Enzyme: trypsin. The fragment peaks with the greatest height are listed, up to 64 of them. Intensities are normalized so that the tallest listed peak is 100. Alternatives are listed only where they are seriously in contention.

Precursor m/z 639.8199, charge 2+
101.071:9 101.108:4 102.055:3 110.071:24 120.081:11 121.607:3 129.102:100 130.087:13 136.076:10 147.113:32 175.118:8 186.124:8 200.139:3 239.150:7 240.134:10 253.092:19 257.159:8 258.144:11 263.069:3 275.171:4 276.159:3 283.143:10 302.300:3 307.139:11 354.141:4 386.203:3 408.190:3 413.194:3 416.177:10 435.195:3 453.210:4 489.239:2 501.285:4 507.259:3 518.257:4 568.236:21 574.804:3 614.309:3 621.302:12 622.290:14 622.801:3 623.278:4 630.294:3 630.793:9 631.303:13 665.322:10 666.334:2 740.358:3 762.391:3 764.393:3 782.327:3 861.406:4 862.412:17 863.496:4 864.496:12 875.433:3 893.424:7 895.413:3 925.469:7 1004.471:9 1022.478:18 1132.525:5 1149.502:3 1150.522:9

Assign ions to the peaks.
147.113 [y1 +K] | 275.171 [y2 +Q] | 518.257 [y4 +NE] | 665.322 [y5 +F] | 764.393 [y6 +V] | 893.424 [y7 +E] | 1022.478 [y8 +E] | 1150.522 [y9 +Q] | 257.159 [b2 +KQ] | 386.203 [b3 +E] | 614.309 [b5 +EV] | 875.433 [b7 +FN] | 1004.471 [b8 +E] | 1132.525 [b9 +Q] | 129.102 [y1-H2O] | 130.087 [y1-NH3] | 258.144 [y2-NH3] | 239.150 [b2-H2O] | 240.134 [b2-NH3] | 101.108 [a1] | 631.303 [precursor-NH3++] | 101.071 [imm Q] | 102.055 [imm E] | 120.081 [imm F]

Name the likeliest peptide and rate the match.
KQEEVFNEQK - 99%

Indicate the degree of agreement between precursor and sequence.
theoretical_mz=639.8199; error=+0.1 ppm.

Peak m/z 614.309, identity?
The signal at m/z 614.309 is annotated b5: the first 5 residues (KQEEV), charge 1+.